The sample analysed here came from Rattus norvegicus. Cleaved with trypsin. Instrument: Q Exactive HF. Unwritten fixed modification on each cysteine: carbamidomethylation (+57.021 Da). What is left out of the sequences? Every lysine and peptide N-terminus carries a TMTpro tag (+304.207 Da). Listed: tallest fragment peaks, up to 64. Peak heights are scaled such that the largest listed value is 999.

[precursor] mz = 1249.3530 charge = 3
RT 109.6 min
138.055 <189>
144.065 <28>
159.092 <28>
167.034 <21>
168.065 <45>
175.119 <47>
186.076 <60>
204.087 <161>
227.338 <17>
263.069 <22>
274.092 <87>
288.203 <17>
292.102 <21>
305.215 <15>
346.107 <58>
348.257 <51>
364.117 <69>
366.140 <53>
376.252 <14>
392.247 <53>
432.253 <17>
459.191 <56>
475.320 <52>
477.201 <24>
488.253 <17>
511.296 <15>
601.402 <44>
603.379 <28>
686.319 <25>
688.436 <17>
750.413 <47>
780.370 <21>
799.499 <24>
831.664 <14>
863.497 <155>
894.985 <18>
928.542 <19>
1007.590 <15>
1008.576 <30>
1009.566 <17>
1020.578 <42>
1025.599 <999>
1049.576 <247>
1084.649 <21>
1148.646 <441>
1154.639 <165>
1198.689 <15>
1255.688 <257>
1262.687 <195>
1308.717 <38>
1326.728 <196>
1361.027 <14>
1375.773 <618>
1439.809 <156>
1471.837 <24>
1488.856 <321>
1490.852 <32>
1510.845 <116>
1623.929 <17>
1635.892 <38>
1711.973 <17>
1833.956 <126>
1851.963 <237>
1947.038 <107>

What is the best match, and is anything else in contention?
1. AVQM(ox)LWVNLIM(ox)DTLASLALATEPPTESLLLR 99%

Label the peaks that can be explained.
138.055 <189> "?"
144.065 <28> "?"
159.092 <28> "immonium W"
167.034 <21> "?"
168.065 <45> "?"
175.119 <47> "y1"
186.076 <60> "?"
204.087 <161> "?"
227.338 <17> "?"
263.069 <22> "internal-M(ox)D"
274.092 <87> "?"
288.203 <17> "y2"
292.102 <21> "?"
305.215 <15> "whole tag"
346.107 <58> "internal-M(ox)DT-H2O"
348.257 <51> "a1"
364.117 <69> "internal-M(ox)DT"
366.140 <53> "?"
376.252 <14> "b1"
392.247 <53> "?"
432.253 <17> "?"
459.191 <56> "?"
475.320 <52> "b2"
477.201 <24> "internal-IM(ox)DT"
488.253 <17> "internal-VQM(ox)L"
511.296 <15> "?"
601.402 <44> "y5"
603.379 <28> "b3"
686.319 <25> "?"
688.436 <17> "?"
750.413 <47> "b4"
780.370 <21> "?"
799.499 <24> "b5-CH4SO"
831.664 <14> "?"
863.497 <155> "b5"
894.985 <18> "?"
928.542 <19> "y8"
1007.590 <15> "y9-H2O"
1008.576 <30> "y9-NH3"
1009.566 <17> "?"
1020.578 <42> "?"
1025.599 <999> "y9"
1049.576 <247> "b6"
1084.649 <21> "b7-CH4SO"
1148.646 <441> "b7"
1154.639 <165> "y10"
1198.689 <15> "b8-CH4SO"
1255.688 <257> "y11"
1262.687 <195> "b8"
1308.717 <38> "y12-H2O"
1326.728 <196> "y12"
1361.027 <14> "?"
1375.773 <618> "b9"
1439.809 <156> "y13"
1471.837 <24> "b10-NH3"
1488.856 <321> "b10"
1490.852 <32> "?"
1510.845 <116> "y14"
1623.929 <17> "y15"
1635.892 <38> "b11"
1711.973 <17> "?"
1833.956 <126> "b13-H2O"
1851.963 <237> "b13"
1947.038 <107> "b14-H2O"

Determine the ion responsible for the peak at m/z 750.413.
The ion b4 accounts for m/z 750.413: the first 4 residues (AVQM), charge 1+.

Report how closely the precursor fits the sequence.
The deviation from the calculated m/z of 1249.3530 is 0.0 ppm.

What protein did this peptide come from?
Plasma membrane calcium-transporting ATPase 1 (Atp2b1, P11505), residues 884 to 914.